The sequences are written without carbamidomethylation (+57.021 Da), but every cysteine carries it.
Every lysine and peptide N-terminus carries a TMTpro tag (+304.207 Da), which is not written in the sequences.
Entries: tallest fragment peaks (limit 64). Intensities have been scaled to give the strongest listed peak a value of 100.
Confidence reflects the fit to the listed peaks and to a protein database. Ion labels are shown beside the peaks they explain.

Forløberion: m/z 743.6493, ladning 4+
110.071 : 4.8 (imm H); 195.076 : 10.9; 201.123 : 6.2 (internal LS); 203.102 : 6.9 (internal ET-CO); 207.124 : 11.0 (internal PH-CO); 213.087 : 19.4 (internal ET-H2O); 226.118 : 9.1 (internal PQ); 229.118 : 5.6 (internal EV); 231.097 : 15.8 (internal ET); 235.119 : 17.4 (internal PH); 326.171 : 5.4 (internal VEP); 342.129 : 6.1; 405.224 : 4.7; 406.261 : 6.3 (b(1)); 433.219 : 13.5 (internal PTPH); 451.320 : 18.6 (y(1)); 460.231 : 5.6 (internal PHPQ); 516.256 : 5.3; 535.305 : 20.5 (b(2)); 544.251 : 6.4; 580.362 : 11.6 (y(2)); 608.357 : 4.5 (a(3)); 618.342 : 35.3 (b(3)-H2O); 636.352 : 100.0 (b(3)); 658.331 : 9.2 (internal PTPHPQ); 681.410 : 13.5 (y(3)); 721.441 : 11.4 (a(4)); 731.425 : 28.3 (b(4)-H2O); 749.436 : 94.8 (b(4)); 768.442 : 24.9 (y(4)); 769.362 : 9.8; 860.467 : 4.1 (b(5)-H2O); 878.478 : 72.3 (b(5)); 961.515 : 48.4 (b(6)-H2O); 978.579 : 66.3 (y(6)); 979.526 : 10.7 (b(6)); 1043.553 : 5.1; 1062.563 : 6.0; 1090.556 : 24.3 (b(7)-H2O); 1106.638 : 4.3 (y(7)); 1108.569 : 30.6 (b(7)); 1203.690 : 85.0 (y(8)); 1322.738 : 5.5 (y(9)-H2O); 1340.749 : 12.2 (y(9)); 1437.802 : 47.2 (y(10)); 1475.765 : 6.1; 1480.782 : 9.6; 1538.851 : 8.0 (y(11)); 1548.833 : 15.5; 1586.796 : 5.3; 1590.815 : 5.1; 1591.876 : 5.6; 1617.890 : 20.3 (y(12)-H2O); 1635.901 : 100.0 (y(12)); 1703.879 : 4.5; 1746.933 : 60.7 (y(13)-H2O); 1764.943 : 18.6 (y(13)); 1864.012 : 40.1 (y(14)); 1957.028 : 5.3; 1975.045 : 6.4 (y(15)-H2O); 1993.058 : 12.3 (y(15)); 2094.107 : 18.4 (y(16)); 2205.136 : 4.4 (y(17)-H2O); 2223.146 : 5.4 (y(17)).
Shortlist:
* TETIETEVEPTPHPQPLSTEK, 99%
Chemical formula: C118[13C]14H213N27[15N]4O45
Monoisotopic mass: 2970.5683 Da
Cleavages seen: 19 of 20
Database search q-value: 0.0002
Observed mass: 2970.568 Da

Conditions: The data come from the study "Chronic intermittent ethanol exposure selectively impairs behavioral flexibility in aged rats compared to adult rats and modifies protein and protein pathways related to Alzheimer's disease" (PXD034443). The sample originates from Rattus norvegicus. Proteolysis: trypsin. Spectrometer: Q Exactive HF.